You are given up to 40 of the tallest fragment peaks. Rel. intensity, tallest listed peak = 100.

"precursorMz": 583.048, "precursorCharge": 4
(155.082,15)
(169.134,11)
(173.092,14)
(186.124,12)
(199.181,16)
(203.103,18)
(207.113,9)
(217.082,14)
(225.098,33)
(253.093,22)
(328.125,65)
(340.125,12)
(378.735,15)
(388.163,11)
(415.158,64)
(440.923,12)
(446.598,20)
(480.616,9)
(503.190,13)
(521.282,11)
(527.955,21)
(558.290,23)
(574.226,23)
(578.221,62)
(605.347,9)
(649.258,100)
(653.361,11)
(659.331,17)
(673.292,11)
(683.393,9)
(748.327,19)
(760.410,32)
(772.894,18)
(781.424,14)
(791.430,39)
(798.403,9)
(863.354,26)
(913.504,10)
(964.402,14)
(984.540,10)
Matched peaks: 328.125: y3, 415.158: y4, 578.221: y5, 649.258: y6, 748.327: y7, 863.354: y8, 964.402: y9, 558.290: b5, 913.504: b8, 984.540: b9, 683.393: b13^2+, 791.430: b15^2+, 527.955: b15^3+, 653.361: b6-H2O, 155.082: int. GP, 186.124: int. GK, 217.082: int. TD, 225.098: int. SH, 253.093: int. HD, 340.125: int. SHD, 388.163: int. YSH, 503.190: int. YSHD
Rank 1: KDEGKLLEAKGPVTDVAYSHDG (90%)
Mods: none; Molecular formula: C101H161N27O36; Observed mass: 2328.163 Da; Order not fixed by the main ion series: K1-K5, L6-E8, K10-V13, H20-G22

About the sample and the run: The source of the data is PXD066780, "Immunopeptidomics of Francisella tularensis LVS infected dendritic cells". Digestion: none; peptides measured without protease treatment. Measurements were performed with Q Exactive as the instrument.